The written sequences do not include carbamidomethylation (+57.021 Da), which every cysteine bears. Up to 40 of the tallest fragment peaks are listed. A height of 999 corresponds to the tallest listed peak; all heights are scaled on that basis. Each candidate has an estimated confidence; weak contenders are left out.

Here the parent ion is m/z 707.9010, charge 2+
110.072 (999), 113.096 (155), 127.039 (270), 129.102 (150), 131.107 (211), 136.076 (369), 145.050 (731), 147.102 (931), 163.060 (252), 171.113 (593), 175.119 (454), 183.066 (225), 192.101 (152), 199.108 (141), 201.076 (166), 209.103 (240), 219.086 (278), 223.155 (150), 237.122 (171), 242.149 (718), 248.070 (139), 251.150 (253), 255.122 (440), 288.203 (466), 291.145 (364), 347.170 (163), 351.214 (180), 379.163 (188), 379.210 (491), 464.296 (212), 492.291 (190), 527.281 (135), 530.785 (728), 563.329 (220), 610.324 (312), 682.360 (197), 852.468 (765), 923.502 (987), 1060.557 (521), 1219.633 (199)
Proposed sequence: LGALHAGLHQELR, probability 0.99
Elemental formula: C62H103N21O17; Calculated monoisotopic mass: 1413.7841 Da; Precursor mass error: +2.4 ppm; Explained intensity: 56%; Precursor neutral mass: 1413.787 Da; Order taken from the database: L1-G2, G7-L8, H9-E11
Fragment matches:
110.072 999 imm(H)
113.096 155 none
127.039 270 none
129.102 150 none
131.107 211 none
136.076 369 none
145.050 731 none
147.102 931 none
163.060 252 none
171.113 593 b2
175.119 454 y1
183.066 225 none
192.101 152 none
199.108 141 none
201.076 166 none
209.103 240 internal HA
219.086 278 none
223.155 150 internal LH-CO
237.122 171 none
242.149 718 b3
248.070 139 none
251.150 253 internal LH
255.122 440 none
288.203 466 y2
291.145 364 none
347.170 163 none
351.214 180 none
379.163 188 none
379.210 491 internal LHQ
464.296 212 a5
492.291 190 b5
527.281 135 none
530.785 728 y9²⁺
563.329 220 b6
610.324 312 none
682.360 197 y5
852.468 765 y7
923.502 987 y8
1060.557 521 y9
1219.633 199 none

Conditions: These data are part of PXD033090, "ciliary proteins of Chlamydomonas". Species sampled: Chlamydomonas reinhardtii. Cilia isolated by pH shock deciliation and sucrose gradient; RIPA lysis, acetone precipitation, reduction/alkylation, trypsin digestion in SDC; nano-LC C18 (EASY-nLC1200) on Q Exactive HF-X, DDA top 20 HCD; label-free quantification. Recorded for this sample: strain: 21gr (CC-1690, mt+); genotype: wild type; material: cilia. Cleaved with trypsin. Peptide fragmentation: HCD.